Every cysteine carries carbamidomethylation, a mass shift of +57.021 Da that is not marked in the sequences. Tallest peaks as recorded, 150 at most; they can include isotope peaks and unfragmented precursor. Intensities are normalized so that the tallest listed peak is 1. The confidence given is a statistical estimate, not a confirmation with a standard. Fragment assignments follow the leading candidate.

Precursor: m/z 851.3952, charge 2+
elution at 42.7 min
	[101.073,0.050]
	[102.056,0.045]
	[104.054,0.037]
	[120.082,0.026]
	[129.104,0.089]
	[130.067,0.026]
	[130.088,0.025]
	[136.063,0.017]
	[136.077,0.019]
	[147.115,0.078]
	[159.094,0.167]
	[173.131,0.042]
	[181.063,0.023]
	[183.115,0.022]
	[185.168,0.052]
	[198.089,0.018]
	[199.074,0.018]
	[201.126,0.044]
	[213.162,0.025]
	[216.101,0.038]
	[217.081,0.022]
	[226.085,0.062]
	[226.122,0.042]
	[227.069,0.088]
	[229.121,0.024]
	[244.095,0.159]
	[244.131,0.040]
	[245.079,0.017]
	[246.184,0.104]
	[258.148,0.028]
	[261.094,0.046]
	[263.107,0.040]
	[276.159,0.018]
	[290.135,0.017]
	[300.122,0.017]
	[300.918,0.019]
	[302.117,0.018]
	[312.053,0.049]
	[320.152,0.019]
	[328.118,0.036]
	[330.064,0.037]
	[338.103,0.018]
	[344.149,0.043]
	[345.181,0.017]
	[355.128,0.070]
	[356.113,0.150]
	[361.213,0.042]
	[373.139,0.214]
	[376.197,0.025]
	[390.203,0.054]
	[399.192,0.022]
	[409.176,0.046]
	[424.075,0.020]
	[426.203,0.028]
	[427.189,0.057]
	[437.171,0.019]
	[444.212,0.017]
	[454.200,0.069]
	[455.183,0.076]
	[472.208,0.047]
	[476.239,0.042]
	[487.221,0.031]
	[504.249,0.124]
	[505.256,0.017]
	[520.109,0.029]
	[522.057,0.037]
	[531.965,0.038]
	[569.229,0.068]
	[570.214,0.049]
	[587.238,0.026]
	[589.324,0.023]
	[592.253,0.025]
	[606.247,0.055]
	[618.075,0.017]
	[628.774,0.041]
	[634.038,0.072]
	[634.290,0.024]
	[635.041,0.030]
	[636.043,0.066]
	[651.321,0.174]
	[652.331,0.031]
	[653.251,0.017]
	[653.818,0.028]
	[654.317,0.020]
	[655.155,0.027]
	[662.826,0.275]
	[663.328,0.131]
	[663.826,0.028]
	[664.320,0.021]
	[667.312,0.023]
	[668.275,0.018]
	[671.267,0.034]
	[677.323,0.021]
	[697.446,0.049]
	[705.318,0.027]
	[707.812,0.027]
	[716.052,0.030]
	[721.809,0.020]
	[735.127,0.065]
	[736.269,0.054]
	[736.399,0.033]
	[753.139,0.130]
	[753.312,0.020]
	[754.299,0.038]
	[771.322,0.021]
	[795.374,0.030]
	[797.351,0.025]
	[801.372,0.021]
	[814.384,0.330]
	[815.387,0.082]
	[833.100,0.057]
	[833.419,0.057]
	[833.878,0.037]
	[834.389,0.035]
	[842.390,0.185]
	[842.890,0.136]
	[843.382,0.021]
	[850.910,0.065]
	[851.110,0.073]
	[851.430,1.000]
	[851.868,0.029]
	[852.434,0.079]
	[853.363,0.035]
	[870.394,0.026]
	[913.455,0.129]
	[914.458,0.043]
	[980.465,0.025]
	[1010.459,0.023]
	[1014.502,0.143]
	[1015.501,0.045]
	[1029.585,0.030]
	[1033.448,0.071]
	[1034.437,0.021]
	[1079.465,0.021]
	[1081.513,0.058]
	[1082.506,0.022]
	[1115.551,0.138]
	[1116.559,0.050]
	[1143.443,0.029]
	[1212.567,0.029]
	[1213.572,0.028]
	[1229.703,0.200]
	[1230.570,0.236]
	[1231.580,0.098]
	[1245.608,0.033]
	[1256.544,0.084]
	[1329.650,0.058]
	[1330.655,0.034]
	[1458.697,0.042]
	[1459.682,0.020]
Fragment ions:
y1+ +K 147.115
y2+ +E 276.159
y3+ +N 390.203
y4+ +N 504.249
y5+ +F 651.321
y6+ +Y 814.384
y7+ +V 913.455
y8+ +T 1014.502
y9+ +T 1115.551
y10+ +D 1230.570
y11+ +V 1329.650
y12+ +E 1458.697
b2+ +QD 244.095
b3+ +E 373.139
b4+ +V 472.208
b5+ +D 587.238
y1-H2O+ 129.104
y1-NH3+ 130.088
y2-H2O+ 258.148
y4-NH3+ 487.221
y5-NH3+ 634.290
y6-NH3+ 797.351
y10-H2O+ 1212.567
b2-H2O+ 226.085
b2-NH3+ 227.069
b3-H2O+ 355.128
b3-NH3+ 356.113
b4-H2O+ 454.200
b4-NH3+ 455.183
b5-H2O+ 569.229
b5-NH3+ 570.214
b6-NH3+ 671.267
b7-H2O+ 771.322
b8-H2O+ 870.394
b9-NH3+ 1034.437
a1+ 101.073
a2+ 216.101
a4+ 444.212
parent-H2O++ 842.390
int TV-CO 173.131
int TV-H2O 183.115
int TV 201.126
int EV 229.121
int DE 245.079
int DEV 344.149
E immonium 102.056
F immonium 120.082
Y immonium 136.077
y4+ M+1 505.256
y6+ M+1 815.387
parent-H2O++ M+1 842.890
y7+ M+1 914.458
y8+ M+1 1015.501
y9+ M+1 1116.559
y10-H2O+ M+1 1213.572
y10+ M+1 1231.580
y11+ M+1 1330.655
Ranked matches: {"QDEVDTTVYFNNEK": "99%"}
Molecular formula: C73H108N18O29
Matched intensity: 45%
Bonds covered: 12 of 13
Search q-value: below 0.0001
Protein: Riboflavin biosynthesis protein (ribF, A0A2R7ZZV4)
Residues: 301-314
Protein's organism: Carnobacterium divergens
Order not shown by the fragments: Q1-D2

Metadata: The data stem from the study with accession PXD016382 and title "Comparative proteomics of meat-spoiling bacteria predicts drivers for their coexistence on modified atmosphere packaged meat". Sample details: material: bacterial cells; medium: meat simulation medium; time: exponential growth phase. For digestion, trypsin was used. Acquisition: HCD on Q Exactive HF-X.